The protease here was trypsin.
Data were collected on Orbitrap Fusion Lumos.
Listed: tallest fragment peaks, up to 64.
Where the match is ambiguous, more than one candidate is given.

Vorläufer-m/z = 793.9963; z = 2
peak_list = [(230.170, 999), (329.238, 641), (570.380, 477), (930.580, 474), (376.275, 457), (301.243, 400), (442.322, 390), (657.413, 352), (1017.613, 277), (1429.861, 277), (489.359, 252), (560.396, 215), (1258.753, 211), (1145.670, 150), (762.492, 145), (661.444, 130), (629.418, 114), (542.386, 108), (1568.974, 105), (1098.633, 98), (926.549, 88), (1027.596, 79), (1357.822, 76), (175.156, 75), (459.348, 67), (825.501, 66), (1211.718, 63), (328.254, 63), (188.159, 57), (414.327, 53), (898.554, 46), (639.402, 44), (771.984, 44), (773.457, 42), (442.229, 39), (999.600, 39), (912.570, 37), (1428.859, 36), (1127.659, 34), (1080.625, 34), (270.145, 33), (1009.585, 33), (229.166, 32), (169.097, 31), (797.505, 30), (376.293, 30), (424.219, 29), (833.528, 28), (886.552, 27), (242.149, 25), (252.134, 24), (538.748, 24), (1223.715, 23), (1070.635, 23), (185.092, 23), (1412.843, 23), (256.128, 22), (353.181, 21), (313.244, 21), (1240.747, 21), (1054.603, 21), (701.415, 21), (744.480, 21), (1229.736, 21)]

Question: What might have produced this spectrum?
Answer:
- [+229.1629]-VLQSPATTALK[+229.1629] (99%)

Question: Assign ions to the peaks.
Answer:
| m/z | ion |
|---|---|
| 169.097 | int PA |
| 185.092 | int SP |
| 230.170 | whole tag |
| 242.149 | int LQ |
| 252.134 | int PAT-H2O |
| 256.128 | int SPA |
| 270.145 | int PAT |
| 301.243 | a1 |
| 329.238 | b1 |
| 376.275 | y1 |
| 414.327 | a2 |
| 442.229 | int PATTA |
| 442.322 | b2 |
| 489.359 | y2 |
| 542.386 | a3 |
| 560.396 | y3 |
| 570.380 | b3 |
| 629.418 | a4 |
| 639.402 | b4-H2O |
| 657.413 | b4 |
| 661.444 | y4 |
| 744.480 | y5-H2O |
| 762.492 | y5 |
| 797.505 | a6 |
| 825.501 | b6 |
| 833.528 | y6 |
| 898.554 | a7 |
| 912.570 | y7-H2O |
| 926.549 | b7 |
| 930.580 | y7 |
| 999.600 | y8-H2O |
| 1009.585 | b8-H2O |
| 1017.613 | y8 |
| 1027.596 | b8 |
| 1070.635 | a9 |
| 1080.625 | b9-H2O |
| 1098.633 | b9 |
| 1127.659 | y9-H2O |
| 1145.670 | y9 |
| 1211.718 | b10 |
| 1240.747 | y10-H2O |
| 1258.753 | y10 |

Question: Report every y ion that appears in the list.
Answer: y1, y2, y3, y4, y5, y6, y7, y8, y9 and y10.

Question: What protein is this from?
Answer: Polyribonucleotide nucleotidyltransferase 1, mitochondrial (Pnpt1, Q8K1R3), residues 751 to 761.